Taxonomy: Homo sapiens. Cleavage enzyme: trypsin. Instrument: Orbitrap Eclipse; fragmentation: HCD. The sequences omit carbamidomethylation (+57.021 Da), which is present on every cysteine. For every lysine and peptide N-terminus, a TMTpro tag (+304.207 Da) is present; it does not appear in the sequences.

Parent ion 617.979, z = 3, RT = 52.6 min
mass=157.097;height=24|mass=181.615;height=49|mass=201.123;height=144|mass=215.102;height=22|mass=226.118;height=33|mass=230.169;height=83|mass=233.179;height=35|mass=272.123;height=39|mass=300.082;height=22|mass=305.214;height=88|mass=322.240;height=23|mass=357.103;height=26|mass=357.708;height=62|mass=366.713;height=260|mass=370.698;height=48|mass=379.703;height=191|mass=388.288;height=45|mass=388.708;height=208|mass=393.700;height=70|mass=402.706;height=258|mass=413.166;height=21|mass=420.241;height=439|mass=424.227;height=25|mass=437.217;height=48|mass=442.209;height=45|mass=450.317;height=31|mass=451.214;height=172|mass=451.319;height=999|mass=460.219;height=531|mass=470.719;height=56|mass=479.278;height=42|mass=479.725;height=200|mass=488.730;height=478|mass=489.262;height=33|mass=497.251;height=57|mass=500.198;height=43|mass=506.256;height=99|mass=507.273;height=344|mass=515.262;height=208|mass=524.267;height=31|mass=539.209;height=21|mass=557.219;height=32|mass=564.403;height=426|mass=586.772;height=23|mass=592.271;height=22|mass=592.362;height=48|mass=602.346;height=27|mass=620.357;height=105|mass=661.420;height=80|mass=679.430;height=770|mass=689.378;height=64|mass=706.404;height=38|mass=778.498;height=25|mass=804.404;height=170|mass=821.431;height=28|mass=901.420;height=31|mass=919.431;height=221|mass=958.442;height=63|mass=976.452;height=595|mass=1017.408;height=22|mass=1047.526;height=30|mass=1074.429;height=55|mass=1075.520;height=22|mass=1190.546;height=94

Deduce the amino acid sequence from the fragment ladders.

The precursor m/z of 617.979 at charge 3+ translates to a neutral mass of 1850.915 Da.

In the y series, reading runs from the C-terminus and begins at water plus a proton (19.018):
y1 451.319: +432.301 = K(+304.21)
y2 564.403: +113.084 = L/I
y3 679.430: +115.027 = D
y4 778.498: +99.068 = V
How far from the last y ion to MH+? 1073.42 = a gap that this step does not resolve

For the b series, read from the N-terminus and start from a proton (1.007):
b1 420.241: +419.234 = D with the terminal +304.21
b2 507.273: +87.032 = S
b3 620.357: +113.084 = L/I
b? 1017.408: +397.051 = a gap that this step does not resolve
b? 1074.429: +57.021 = G

Combined: DSL{397.051}GVDLK. These steps give only the mass of each gap. L stands for leucine or isoleucine, which have the same mass.

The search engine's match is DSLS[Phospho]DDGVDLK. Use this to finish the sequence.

397.051 = S[Phospho]DD (calculated 397.052)
Peptide mass: 1850.916 Da (calculated).

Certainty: very strong, 99%
Fragment assignments: 157.097 -> internal GV; 201.123 -> internal SL; 215.102 -> internal VD; 272.123 -> internal DGV; 305.214 -> tag ion; 420.241 -> b1; 451.319 -> y1; 479.278 -> a2; 489.262 -> b2-H2O; 507.273 -> b2; 564.403 -> y2; 592.362 -> a3; 602.346 -> b3-H2O; 620.357 -> b3; 661.420 -> y3-H2O; 679.430 -> y3; 689.378 -> b4-H3PO4; 778.498 -> y4; 804.404 -> b5-H3PO4; 919.431 -> b6-H3PO4; 976.452 -> b7-H3PO4; 1017.408 -> b6; 1074.429 -> b7; 1075.520 -> b8-H3PO4; 1190.546 -> b9-H3PO4